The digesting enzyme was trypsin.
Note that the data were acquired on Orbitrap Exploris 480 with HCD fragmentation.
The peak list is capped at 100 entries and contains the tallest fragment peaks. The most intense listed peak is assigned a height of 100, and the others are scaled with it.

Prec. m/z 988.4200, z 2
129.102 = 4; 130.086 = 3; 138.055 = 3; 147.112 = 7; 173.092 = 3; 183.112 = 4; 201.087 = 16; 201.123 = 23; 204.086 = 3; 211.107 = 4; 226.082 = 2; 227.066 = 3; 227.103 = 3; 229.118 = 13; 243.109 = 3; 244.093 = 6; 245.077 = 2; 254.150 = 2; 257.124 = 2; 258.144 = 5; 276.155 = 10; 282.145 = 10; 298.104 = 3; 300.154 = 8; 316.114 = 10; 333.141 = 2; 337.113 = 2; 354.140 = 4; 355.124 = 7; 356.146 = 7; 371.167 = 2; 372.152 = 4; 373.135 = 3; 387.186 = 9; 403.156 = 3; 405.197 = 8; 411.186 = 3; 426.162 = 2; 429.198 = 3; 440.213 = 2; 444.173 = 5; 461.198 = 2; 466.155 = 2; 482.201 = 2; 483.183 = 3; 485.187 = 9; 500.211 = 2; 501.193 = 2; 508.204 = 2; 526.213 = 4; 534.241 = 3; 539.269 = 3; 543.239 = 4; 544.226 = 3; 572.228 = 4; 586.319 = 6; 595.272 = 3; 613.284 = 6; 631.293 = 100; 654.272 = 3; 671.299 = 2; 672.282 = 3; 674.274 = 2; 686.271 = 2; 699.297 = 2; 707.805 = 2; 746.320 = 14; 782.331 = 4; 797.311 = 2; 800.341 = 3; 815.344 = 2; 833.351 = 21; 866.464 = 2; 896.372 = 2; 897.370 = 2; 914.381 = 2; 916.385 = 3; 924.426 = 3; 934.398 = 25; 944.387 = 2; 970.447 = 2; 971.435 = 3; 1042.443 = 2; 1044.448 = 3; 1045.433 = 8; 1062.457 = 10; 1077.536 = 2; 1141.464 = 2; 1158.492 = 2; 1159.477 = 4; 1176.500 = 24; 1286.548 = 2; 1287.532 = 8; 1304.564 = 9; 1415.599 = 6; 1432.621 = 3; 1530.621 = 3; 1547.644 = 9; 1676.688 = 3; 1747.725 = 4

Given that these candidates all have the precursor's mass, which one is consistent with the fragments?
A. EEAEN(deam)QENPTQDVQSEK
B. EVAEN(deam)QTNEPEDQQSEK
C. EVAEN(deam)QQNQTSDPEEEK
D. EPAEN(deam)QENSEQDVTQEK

It's C: EVAEN(deam)QQNQTSDPEEEK. Matched ions (b and y): 2 for A, 12 for B, 23 for C and 3 for D.

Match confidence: very strong, 99%
Marked peaks: y1-H2O+ at 129.102; y1-NH3+ at 130.086; y1+ at 147.112; AE-CO internal at 173.092; AE internal at 201.087; a2+ at 201.123; b2-H2O+ at 211.107; EN(deam)-H2O internal at 227.066; PE internal at 227.103; b2+ at 229.118; QN internal at 243.109; N(deam)Q internal at 244.093; EN(deam) internal at 245.077; QQ internal at 257.124; y2-H2O+ at 258.144; y2+ at 276.155; b3-H2O+ at 282.145; AEN(deam)-H2O internal at 298.104; b3+ at 300.154; AEN(deam) internal at 316.114; EN(deam)Q-H2O internal at 355.124; PEE internal at 356.146; QQN internal at 371.167; N(deam)QQ internal at 372.152; EN(deam)Q internal at 373.135; y3-H2O+ at 387.186; y3+ at 405.197; b4-H2O+ at 411.186; b4+ at 429.198; AEN(deam)Q internal at 444.173; PEEE internal at 485.187; EN(deam)QQ internal at 501.193; b5-H2O+ at 526.213; y4+ at 534.241; b5+ at 544.226; y5-H2O+ at 613.284; y5+ at 631.293; b6-H2O+ at 654.272; b6+ at 672.282; y12-H2O++ at 707.805; y6+ at 746.320; b7-H2O+ at 782.331; b7+ at 800.341; y7-H2O+ at 815.344; y7+ at 833.351; b8-H2O+ at 896.372; b8+ at 914.381; y8-H2O+ at 916.385; y8+ at 934.398; b9+ at 1042.443; y9-H2O+ at 1044.448; y9-NH3+ at 1045.433; y9+ at 1062.457; y10-H2O+ at 1158.492; y10-NH3+ at 1159.477; y10+ at 1176.500; y11-H2O+ at 1286.548; y11-NH3+ at 1287.532; y11+ at 1304.564; y12-NH3+ at 1415.599; y12+ at 1432.621; y13-NH3+ at 1530.621; y13+ at 1547.644; y14+ at 1676.688; y15+ at 1747.725